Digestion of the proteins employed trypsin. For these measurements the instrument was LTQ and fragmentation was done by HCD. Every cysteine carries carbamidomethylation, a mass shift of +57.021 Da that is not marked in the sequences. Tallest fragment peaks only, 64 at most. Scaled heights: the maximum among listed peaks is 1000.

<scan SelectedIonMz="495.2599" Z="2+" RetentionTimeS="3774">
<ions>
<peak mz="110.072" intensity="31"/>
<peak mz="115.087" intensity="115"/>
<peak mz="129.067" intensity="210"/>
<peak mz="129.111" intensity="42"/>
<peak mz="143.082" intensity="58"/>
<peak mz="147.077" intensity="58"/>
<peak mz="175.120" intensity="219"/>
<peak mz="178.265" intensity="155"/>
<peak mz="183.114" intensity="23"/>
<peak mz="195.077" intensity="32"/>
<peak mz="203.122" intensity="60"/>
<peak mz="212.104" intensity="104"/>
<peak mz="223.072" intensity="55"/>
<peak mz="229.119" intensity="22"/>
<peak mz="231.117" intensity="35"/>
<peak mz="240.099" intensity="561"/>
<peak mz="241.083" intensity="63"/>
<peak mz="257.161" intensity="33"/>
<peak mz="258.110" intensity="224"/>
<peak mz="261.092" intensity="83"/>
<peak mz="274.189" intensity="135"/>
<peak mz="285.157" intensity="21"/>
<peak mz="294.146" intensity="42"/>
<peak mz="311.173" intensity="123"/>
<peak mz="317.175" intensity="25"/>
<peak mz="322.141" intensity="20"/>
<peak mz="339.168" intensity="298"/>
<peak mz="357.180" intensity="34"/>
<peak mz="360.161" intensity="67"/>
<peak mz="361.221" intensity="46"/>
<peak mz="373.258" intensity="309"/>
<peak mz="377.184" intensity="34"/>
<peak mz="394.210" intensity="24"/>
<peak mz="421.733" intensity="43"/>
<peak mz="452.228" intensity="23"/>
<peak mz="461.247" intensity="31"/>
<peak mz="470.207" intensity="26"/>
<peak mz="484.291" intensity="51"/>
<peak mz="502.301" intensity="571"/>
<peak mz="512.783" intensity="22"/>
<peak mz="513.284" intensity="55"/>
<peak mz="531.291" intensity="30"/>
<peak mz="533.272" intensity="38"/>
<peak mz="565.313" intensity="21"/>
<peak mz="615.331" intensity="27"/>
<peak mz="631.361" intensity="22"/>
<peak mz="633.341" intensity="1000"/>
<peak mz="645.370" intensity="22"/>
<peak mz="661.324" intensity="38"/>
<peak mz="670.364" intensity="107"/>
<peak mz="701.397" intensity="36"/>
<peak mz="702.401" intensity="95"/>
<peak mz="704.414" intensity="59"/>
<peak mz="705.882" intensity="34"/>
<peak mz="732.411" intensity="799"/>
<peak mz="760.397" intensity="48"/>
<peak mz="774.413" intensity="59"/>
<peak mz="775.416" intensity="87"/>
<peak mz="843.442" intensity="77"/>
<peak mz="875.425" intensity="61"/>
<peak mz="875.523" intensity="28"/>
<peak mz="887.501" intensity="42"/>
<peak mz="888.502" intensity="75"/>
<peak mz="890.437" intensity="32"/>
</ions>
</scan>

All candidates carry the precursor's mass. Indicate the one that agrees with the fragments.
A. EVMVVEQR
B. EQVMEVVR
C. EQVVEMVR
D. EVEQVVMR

Candidate B. b and y ions matched in the spectrum: 4 for A, 9 for B, 7 for C and 2 for D.

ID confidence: 99%
Matched peaks: {"y1": 175.120, "y2": 274.189, "y3": 373.258, "y4": 502.301, "y5": 633.341, "y5 2+": 317.175, "y6": 732.411, "b2": 258.110, "b3": 357.180, "y2-NH3": 257.161, "y4-H2O": 484.291, "y5-H2O": 615.331, "y7-NH3": 843.442, "y7-H2O 2+": 421.733, "b2-H2O": 240.099, "b2-NH3": 241.083, "b3-H2O": 339.168, "b4-H2O": 470.207, "internal-VM-CO": 203.122, "internal-EV": 229.119, "internal-VM": 231.117, "internal-ME": 261.092, "internal-VME": 360.161}
Likely co-fragmented peptide: AAGGTVHLIQGDVSR (3+, m/z 494.27): b2 143.082, y3 361.221, y5 533.272, y7 774.413, y8 887.501